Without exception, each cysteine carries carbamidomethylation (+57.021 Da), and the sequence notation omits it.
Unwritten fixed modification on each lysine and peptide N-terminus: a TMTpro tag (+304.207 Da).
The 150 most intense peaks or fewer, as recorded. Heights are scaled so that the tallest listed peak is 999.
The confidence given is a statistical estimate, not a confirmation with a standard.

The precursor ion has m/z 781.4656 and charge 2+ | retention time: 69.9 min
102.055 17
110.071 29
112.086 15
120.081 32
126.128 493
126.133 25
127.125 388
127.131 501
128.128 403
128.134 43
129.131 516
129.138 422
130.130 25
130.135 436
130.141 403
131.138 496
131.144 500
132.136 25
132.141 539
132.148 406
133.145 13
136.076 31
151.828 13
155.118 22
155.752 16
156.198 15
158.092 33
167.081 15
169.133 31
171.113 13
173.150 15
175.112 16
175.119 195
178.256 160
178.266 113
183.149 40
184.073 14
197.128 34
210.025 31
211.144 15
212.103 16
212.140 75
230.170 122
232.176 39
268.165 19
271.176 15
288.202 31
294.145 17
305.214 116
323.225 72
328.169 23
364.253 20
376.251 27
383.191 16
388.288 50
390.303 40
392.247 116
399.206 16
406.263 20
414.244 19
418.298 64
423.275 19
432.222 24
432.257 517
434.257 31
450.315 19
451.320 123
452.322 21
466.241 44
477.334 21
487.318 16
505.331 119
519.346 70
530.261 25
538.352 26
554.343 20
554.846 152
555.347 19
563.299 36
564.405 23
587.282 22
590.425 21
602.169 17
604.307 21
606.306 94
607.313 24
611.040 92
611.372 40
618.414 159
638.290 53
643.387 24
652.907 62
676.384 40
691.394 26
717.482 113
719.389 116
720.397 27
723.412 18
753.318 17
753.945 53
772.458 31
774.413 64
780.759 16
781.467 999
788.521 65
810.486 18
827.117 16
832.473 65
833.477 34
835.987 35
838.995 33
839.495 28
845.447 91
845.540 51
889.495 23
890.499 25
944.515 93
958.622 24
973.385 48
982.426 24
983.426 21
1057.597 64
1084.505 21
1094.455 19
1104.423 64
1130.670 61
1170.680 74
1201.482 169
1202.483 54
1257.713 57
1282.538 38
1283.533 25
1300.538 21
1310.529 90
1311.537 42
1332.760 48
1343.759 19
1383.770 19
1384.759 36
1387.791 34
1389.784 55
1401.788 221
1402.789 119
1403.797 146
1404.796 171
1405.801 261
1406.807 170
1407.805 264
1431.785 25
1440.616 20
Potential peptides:
1) SLIVAGLGDGSIR 99%
Mods: only the fixed ones
Molecular formula: C62[13C]7H121N17[15N]2O21
Monoisotopic mass: 1560.9160 Da
Mass error: +0.4 ppm
Backbone bonds with an ion: 10 of 12
Protein: Regulatory-associated protein of mTOR (Rptor, Q8K4Q0)
Position in protein: 1179-1191
Observed mass: 1560.917 Da
Residues the ladder does not order: G8-D9, G10-S11
Marked peaks: 175.119 is y1+ | 288.202 is y2+ | 432.257 is y4+ | 604.307 is y6+ | 774.413 is y8+ | 845.447 is y9+ | 944.515 is y10+ | 1057.597 is y11+ | 1170.680 is y12+ | 392.247 is b1+ | 505.331 is b2+ | 618.414 is b3+ | 717.482 is b4+ | 788.521 is b5+ | 845.540 is b6+ | 958.622 is b7+ | 1130.670 is b9+ | 158.092 is y1-NH3+ | 271.176 is y2-NH3+ | 414.244 is y4-H2O+ | 530.261 is y5-NH3+ | 587.282 is y6-NH3+ | 294.145 is y6-NH3++ | 487.318 is b2-H2O+ | 364.253 is a1+ | 477.334 is a2+ | 590.425 is a3+ | 772.458 is precursor-H2O++ | 781.467 is precursor++ | 112.086 is imm R-NH3 | 305.214 is whole tag | 126.128 is reporter ion | 126.133 is reporter ion | 127.125 is reporter ion | 127.131 is reporter ion | 128.128 is reporter ion | 128.134 is reporter ion | 129.131 is reporter ion | 129.138 is reporter ion | 130.130 is reporter ion | 130.135 is reporter ion | 130.141 is reporter ion | 131.138 is reporter ion | 131.144 is reporter ion | 132.136 is reporter ion | 132.141 is reporter ion | 132.148 is reporter ion | 133.145 is reporter ion

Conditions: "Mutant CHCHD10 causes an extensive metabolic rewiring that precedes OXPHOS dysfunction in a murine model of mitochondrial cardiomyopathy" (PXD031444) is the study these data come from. The biological material was derived from Mus musculus. The sample: material: heart. Proteins were proteolysed with trypsin. Acquisition details: instrument Orbitrap Fusion Lumos, fragmentation HCD.